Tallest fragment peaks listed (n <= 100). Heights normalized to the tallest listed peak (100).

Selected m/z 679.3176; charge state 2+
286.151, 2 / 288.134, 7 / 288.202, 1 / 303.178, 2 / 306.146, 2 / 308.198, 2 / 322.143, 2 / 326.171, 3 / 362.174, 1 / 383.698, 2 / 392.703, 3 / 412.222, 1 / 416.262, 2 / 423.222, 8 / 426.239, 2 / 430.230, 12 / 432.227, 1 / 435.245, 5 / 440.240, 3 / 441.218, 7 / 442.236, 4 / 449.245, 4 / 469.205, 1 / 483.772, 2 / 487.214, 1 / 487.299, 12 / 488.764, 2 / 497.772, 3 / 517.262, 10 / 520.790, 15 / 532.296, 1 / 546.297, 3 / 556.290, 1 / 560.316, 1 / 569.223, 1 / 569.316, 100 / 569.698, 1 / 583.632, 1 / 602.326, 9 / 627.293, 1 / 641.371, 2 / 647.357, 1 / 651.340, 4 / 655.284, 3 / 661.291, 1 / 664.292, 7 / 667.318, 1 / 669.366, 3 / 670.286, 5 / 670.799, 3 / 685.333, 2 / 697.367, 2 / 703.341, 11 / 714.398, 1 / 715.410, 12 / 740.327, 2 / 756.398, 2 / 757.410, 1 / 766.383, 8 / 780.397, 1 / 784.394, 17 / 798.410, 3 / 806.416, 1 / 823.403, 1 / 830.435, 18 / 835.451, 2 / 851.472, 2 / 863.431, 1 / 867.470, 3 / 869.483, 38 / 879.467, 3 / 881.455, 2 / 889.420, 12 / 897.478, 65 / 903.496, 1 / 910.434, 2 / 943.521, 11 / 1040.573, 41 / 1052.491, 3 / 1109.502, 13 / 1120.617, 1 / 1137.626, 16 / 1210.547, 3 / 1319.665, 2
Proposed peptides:
  FTGYWWSPDAK, probability 90%
Mods: none
Formula: C67H84N14O17
Precursor mass error: +5.0 ppm
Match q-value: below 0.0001
Protein: Peptidase, S9B (Dipeptidyl peptidase IV) subfamily (MXAN_6038, Q1CZK0)
Organism: Myxococcus xanthus
Measured neutral mass: 1356.621 Da
Residues the ladder does not order: P8-K11
Peak annotations:
| m/z | ion |
|---|---|
| 288.13 | b(3)-18 |
| 306.15 | b(3) |
| 412.22 | y(4)-18 |
| 430.23 | y(4) |
| 469.21 | b(4) |
| 517.26 | y(5) |
| 627.29 | a(5) |
| 655.28 | b(5) |
| 670.80 | precursor-17^2 |
| 685.33 | y(6)-18 |
| 703.34 | y(6) |
| 889.42 | y(7) |
| 1052.49 | y(8) |
| 1109.50 | y(9) |
| 1210.55 | y(10) |
Looks chimeric with: VEGRPSASLPPLDLDALQR (3+, m/z 678.70): y(2) 303.18, y(3) 416.26, y(4) 487.30, y(5) 602.33, b(7) 697.37, y(6) 715.41, b(8) 784.39, y(7) 830.44, b(9) 897.48, y(8) 943.52, y(9) 1040.57, y(10) 1137.63

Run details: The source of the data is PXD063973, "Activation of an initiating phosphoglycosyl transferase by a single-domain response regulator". The sample originates from Myxococcus xanthus DK 1622. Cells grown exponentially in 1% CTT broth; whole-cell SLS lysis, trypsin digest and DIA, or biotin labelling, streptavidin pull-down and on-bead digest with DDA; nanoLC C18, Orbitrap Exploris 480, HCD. Sample details: strain: DK1622 background; material: cells. Digest: trypsin. The peptide ions were fragmented by HCD; the mass spectrometer was Orbitrap Exploris 480.